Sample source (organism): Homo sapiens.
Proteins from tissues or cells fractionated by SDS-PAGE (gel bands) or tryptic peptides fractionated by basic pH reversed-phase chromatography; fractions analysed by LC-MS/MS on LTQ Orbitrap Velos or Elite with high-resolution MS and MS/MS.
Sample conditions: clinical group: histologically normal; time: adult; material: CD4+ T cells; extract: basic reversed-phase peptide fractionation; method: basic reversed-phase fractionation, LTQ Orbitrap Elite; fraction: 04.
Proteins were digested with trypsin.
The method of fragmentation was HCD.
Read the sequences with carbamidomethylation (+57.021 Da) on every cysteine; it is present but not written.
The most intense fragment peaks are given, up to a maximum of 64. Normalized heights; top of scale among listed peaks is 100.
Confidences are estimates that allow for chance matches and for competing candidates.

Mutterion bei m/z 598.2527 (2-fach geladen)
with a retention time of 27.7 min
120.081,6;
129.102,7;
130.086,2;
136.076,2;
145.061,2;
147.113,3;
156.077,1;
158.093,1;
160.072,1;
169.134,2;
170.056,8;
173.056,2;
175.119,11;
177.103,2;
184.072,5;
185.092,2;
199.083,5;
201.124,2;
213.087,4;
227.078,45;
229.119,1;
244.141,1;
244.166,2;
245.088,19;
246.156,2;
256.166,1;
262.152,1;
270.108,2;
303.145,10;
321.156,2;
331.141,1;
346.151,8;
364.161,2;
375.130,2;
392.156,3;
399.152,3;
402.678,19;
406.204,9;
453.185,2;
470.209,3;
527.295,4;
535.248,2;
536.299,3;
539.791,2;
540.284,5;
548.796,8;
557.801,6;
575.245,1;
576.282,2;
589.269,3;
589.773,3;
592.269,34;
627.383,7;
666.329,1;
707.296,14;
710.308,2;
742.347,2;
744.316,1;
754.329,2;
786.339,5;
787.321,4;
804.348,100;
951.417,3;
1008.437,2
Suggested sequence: (carb)-GSGFPDGEGSSR
Assignment confidence: 0.99
Elemental formula: C47H70N16O21
Calculated monoisotopic mass: 1194.4901 Da
Precursor error: +0.6 ppm
Protein: Leukosialin (SPN, P16150)
Species: Homo sapiens
Precursor neutral mass: 1194.491 Da
Stretches of unproven order: G1-S2, G9-S10
Interpreted peaks: imm F (120.08) | internal SG (145.06) | y1-NH3 (158.09) | a2 (160.07) | b2-H2O (170.06) | internal DG (173.06) | y1 (175.12) | internal PD-CO (185.09) | internal PD (213.09) | b3-H2O (227.08) | y2-H2O (244.14) | b3 (245.09) | y2 (262.15) | internal PDG (270.11) | a4 (364.16) | b4 (392.16) | internal PDGE (399.15) | y8++ (402.68) | y4 (406.20) | y5 (535.25) | y6-NH3 (575.25) | y6 (592.27) | y7 (707.30) | y8-H2O (786.34) | y8-NH3 (787.32) | y8 (804.35) | y9 (951.42) | y10 (1008.44)